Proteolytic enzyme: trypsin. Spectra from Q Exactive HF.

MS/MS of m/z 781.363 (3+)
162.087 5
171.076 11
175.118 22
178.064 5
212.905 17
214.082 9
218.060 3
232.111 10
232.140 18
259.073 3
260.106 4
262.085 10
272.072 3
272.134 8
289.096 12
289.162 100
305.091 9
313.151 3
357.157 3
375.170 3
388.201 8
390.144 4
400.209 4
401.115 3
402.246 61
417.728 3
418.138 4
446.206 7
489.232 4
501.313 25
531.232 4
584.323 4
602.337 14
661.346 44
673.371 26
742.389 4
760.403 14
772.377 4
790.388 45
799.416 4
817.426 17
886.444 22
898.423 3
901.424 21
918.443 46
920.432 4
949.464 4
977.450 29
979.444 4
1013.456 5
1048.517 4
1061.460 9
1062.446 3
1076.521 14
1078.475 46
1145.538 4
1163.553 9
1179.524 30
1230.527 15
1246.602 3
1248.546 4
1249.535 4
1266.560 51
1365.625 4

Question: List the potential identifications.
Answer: KVC(cam)TLASGC(cam)VSTC(cam)QEC(cam)VIGGR (near certain, 99%)

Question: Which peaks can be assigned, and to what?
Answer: 175.118 y1, 218.060 int GC(cam), 232.111 int VC(cam)-28, 232.140 y2, 260.106 int VC(cam), 262.085 int C(cam)T, 272.134 y3-17, 289.096 int C(cam)Q, 289.162 y3, 305.091 int SGC(cam), 357.157 int C(cam)TL-18, 375.170 int C(cam)TL, 388.201 b3, 390.144 int TC(cam)Q, 400.209 b8-18^2+, 402.246 y4, 418.138 int C(cam)QE, 446.206 int C(cam)TLA, 489.232 b9^2+, 501.313 y5, 531.232 y9-17^2+, 584.323 b5-18, 602.337 b5, 661.346 y6, 673.371 b6, 742.389 b7-18, 760.403 b7, 772.377 y7-18, 790.388 y7, 799.416 b8-18, 817.426 b8, 901.424 y8-17, 918.443 y8, 949.464 a9, 977.450 b9, 1061.460 y9-17, 1076.521 b10, 1078.475 y9, 1145.538 b11-18, 1163.553 b11, 1179.524 y10, 1246.602 b12-18, 1248.546 y11-18, 1249.535 y11-17, 1266.560 y11, 1365.625 y12

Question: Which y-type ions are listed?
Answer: y1, y2, y3, y4, y5, y6, y7, y8, y9, y10, y11 and y12.

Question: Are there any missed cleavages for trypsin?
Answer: Missed cleavage count: 1; located after K1.